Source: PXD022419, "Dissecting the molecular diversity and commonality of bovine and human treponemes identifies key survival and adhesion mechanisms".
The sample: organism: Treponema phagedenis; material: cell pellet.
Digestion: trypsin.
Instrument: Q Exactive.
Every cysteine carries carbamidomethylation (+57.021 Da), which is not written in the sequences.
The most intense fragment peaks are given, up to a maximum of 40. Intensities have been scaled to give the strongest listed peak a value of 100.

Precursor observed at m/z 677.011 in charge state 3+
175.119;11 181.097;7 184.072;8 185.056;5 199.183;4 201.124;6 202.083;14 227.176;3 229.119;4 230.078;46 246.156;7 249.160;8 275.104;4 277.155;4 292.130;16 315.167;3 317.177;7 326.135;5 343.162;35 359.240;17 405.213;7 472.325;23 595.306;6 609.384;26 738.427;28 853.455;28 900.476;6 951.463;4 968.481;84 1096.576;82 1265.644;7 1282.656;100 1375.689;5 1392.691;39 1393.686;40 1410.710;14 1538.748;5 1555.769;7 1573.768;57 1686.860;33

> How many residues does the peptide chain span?
Its length is 16 residues.

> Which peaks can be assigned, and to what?
- y1, 175.119
- y2, 246.156
- y3, 359.240
- y4, 472.325
- y5, 609.384
- y6, 738.427
- y7, 853.455
- y8, 968.481
- y9, 1096.576
- y10, 1282.656
- y11, 1410.710
- y12, 1573.768
- y13, 1686.860
- y14++, 900.476
- b2, 230.078
- b3, 343.162
- y8-NH3, 951.463
- y11-H2O, 1392.691
- y11-NH3, 1393.686
- y12-H2O, 1555.769
- b3-NH3, 326.135
- a2, 202.083
- a3, 315.167
- internal IL-CO, 199.183
- internal DI-CO, 201.124
- internal IL, 227.176
- internal DI, 229.119
- internal LY-CO, 249.160
- internal LY, 277.155
- internal YQ, 292.130
- internal LYQ, 405.213

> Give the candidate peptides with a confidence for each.
NDILYQWKDDEHLLAR
P(correct): 0.99

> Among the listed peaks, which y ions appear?
y1, y2, y3, y4, y5, y6, y7, y8, y9, y10, y11, y12, y13 and y14.

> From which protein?
Ribonucleoside-diphosphate reductase subunit beta (nrdB, A0A0B7GXB1, Treponema phagedenis), residues 145 to 160.